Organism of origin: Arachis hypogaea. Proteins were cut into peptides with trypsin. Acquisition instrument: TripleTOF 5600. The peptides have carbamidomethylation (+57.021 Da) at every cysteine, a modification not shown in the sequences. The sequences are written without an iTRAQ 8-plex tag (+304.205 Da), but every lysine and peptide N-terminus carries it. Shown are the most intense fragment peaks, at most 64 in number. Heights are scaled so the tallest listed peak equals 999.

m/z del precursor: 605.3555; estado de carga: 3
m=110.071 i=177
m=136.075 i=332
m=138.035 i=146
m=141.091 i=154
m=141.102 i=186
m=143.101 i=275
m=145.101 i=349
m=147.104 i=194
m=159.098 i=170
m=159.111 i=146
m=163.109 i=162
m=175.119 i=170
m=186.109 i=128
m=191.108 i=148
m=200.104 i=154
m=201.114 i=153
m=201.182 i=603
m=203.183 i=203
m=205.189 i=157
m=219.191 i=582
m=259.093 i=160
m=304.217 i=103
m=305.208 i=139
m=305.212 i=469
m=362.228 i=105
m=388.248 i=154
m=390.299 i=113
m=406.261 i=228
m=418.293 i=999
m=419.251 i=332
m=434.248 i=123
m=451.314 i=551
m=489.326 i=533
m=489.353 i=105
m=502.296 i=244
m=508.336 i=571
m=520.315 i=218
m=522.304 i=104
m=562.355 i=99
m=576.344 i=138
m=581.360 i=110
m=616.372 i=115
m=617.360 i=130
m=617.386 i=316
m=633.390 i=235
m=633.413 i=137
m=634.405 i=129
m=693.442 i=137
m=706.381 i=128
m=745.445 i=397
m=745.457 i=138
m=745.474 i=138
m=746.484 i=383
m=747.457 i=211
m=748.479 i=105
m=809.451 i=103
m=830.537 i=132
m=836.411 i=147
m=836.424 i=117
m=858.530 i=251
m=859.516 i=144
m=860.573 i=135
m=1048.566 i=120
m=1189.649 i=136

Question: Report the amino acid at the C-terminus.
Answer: K, lysine.

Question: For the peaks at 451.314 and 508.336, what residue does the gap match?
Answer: The residue mass of glycine (G) is 57.021, which matches the gap of 57.022.

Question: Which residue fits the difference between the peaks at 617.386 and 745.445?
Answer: The separation is 128.059, consistent with glutamine (Q) at residue mass 128.059.

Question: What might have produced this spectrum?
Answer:
#1 IAQQLFDSVGK, probability 0.99

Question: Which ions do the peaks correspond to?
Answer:
y1	451.314
y2	508.336
y5	809.451
b1	418.293
b2	489.326
b3	617.386
b4	745.445
b5	858.530
b8-H2O	1189.649
a1	390.299
a5	830.537
tag ion	305.208

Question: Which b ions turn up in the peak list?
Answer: b1, b2, b3, b4 and b5.

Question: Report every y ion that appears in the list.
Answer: y1, y2 and y5.

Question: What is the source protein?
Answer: Nuclear pore complex protein Nup85 (Ahy_B06g085370, A0A444YUB1), residues 562 to 572 (not unique: other genes encoding it, 1).

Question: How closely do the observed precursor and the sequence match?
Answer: From the calculated m/z, 605.3592, an error of -6.2 ppm follows.